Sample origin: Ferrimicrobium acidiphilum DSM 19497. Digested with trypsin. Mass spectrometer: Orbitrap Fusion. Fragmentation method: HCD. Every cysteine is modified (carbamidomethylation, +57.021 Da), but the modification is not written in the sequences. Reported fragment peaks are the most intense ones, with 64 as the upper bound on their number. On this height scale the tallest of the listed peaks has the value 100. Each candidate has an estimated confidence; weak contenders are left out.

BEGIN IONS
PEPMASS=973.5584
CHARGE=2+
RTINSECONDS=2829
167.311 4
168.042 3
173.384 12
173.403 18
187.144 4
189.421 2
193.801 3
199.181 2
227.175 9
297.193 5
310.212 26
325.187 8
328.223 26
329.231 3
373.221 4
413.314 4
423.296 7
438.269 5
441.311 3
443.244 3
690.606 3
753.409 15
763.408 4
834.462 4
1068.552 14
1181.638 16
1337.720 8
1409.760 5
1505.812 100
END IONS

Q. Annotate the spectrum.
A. {"373.221": "y3", "763.408": "y6", "834.462": "y7", "1068.552": "y9", "1181.638": "y10", "1337.720": "y12", "1505.812": "y14", "753.409": "y14^2", "227.175": "b2", "328.223": "b3", "441.311": "b4", "310.212": "b3-H2O", "423.296": "b4-H2O", "199.181": "a2", "413.314": "a4", "325.187": "int. PAGV", "438.269": "int. PAGVI"}

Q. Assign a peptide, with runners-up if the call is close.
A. LLTIPAGVISFANYLPTR
P(correct): 0.99

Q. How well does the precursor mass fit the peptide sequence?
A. The deviation from the calculated m/z of 973.5591 is -0.7 ppm.

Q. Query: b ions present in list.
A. b2, b3 and b4.

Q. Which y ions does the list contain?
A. y3, y6, y7, y9, y10, y12 and y14.

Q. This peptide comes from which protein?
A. Mycothiol-dependent maleylpyruvate isomerase metal-binding domain-containing protein (FEAC_10600, A0A0D8FV24), residues 133 to 150.